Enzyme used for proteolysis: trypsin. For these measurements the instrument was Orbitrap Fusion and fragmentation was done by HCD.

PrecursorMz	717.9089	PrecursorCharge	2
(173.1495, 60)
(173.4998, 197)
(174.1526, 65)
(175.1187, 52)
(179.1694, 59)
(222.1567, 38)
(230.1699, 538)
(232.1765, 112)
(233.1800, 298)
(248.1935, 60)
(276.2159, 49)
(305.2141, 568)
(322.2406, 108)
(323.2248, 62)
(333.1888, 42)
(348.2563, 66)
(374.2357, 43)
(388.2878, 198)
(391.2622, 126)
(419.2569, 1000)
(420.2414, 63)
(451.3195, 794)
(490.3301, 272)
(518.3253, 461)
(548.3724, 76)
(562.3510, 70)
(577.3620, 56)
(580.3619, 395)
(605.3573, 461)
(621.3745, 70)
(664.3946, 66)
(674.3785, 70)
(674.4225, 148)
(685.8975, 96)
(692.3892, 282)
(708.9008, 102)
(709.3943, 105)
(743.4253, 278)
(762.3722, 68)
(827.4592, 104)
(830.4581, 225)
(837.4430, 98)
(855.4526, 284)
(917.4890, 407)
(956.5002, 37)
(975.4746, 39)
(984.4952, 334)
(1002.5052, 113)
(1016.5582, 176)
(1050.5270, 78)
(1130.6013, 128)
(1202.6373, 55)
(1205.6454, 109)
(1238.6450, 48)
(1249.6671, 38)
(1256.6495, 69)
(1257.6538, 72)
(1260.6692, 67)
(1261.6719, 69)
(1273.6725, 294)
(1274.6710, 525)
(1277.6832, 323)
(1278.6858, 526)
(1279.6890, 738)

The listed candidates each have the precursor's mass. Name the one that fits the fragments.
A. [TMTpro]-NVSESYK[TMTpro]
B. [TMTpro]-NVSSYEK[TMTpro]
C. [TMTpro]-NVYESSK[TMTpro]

B
Series b and y, matched ions: 8 for A, 12 for B and 6 for C.

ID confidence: 99%
Assigned peaks:
- 451.3195: y1
- 580.3619: y2
- 743.4253: y3
- 830.4581: y4
- 917.4890: y5
- 1016.5582: y6
- 419.2569: b1
- 518.3253: b2
- 605.3573: b3
- 692.3892: b4
- 855.4526: b5
- 984.4952: b6
- 562.3510: y2-H2O
- 674.3785: b4-H2O
- 837.4430: b5-H2O
- 391.2622: a1
- 490.3301: a2
- 577.3620: a3
- 664.3946: a4
- 827.4592: a5
- 956.5002: a6
- 708.9008: parent-H2O^2
- 709.3943: parent-NH3^2
- 305.2141: whole tag